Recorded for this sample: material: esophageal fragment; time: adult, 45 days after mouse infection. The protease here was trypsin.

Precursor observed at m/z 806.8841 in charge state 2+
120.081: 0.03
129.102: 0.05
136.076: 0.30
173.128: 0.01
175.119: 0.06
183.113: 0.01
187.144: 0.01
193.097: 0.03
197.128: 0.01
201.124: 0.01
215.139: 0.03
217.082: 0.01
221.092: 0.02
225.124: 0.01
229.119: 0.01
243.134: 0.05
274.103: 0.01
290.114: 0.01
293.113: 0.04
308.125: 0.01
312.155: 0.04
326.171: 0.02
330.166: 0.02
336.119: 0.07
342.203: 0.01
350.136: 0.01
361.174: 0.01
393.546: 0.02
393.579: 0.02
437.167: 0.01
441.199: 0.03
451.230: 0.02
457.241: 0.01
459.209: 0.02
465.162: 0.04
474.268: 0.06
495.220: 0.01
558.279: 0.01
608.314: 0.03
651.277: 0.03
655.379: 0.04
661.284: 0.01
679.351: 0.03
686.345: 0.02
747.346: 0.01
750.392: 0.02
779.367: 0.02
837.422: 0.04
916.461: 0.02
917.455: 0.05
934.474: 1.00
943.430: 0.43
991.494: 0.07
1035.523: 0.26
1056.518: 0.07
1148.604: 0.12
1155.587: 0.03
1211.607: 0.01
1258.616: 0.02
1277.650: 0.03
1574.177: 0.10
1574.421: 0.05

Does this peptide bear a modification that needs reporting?
Yes, the following: deamidation on N1.

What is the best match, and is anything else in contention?
N[Deamidated]GYELTPSAAANFTR (98%)

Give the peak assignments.
- 120.081: imm(F)
- 136.076: imm(Y)
- 175.119: y1+
- 187.144: internal LT-CO
- 193.097: internal GY-CO
- 197.128: internal LT-H2O
- 215.139: internal LT
- 221.092: internal GY
- 225.124: internal EL-H2O
- 243.134: internal EL
- 293.113: internal YE
- 308.125: a3+
- 336.119: b3+
- 350.136: internal GYE
- 437.167: a4+
- 465.162: b4+
- 608.314: y5+
- 661.284: b6-H2O+
- 679.351: y6+
- 750.392: y7+
- 837.422: y8+
- 916.461: y9-H2O+
- 917.455: y9-NH3+
- 934.474: y9+
- 1035.523: y10+
- 1148.604: y11+
- 1277.650: y12+

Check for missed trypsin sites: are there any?
It has none.